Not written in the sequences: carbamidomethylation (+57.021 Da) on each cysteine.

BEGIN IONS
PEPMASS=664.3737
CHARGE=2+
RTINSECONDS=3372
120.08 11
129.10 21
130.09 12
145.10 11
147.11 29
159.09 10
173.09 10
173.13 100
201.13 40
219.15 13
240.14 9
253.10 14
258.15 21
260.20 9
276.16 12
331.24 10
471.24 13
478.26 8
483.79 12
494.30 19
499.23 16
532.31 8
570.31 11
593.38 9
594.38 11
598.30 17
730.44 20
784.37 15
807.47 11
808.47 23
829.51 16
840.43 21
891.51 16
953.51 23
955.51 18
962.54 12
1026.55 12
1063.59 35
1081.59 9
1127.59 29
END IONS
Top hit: VFDHVIELVEK (almost certain, 99%)
Mods: none; Error: +10.9 ppm; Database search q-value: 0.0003; Order taken from the database: V1-F2, I6-E7
Peak labels: 1063.59 = y9-H2O, 147.11 = y1, 953.51 = b8, 840.43 = b7, 258.15 = y2-H2O, 129.10 = y1-H2O, 730.44 = y6, 598.30 = b5, 499.23 = b4, 829.51 = y7, 219.15 = a2, 471.24 = a4, 130.09 = y1-NH3, 483.79 = y8(2+), 276.16 = y2, 570.31 = a5, 120.08 = imm. F, 1081.59 = y9, 532.31 = y9-H2O(2+)

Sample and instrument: Protein cleavage by trypsin. MS/MS on Orbitrap Fusion Lumos, fragmentation by HCD.